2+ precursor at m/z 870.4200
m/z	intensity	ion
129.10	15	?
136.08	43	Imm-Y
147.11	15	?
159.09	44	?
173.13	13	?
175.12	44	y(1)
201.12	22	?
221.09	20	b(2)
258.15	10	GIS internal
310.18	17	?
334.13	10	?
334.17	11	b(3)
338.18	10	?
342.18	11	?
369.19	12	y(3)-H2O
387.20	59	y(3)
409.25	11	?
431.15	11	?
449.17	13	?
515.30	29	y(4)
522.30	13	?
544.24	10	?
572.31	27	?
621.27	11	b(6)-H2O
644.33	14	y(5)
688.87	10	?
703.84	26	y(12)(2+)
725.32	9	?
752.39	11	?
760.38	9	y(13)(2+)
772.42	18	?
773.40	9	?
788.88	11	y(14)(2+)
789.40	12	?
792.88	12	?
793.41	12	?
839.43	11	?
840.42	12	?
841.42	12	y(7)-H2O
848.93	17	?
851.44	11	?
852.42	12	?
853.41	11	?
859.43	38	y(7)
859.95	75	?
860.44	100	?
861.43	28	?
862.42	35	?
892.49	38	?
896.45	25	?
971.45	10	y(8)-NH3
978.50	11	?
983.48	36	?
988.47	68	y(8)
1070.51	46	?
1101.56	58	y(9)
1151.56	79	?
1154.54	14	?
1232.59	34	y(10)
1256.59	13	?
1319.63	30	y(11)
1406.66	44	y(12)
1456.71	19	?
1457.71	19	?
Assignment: YGISSMIQ[+0.9840]SQEKPDR (98%)
PTMs: deamidation on Q8
Calculated mass: 1738.8196 Da
Intensity explained: 38%
From protein: Aspartate--tRNA ligase, cytoplasmic (DARS1, P14868)
Position in protein: 29-43
Measured neutral mass: 1738.825 Da
Order not fixed by the main ion series: S9-Q10, P13-D14

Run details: This one is from Homo sapiens. Sample conditions: run type: fraction series; strain: HEK293; material: cells; dose: 250 µg peptide; fraction: 04. Protein digestion was performed with trypsin. Method used for fragmentation: HCD.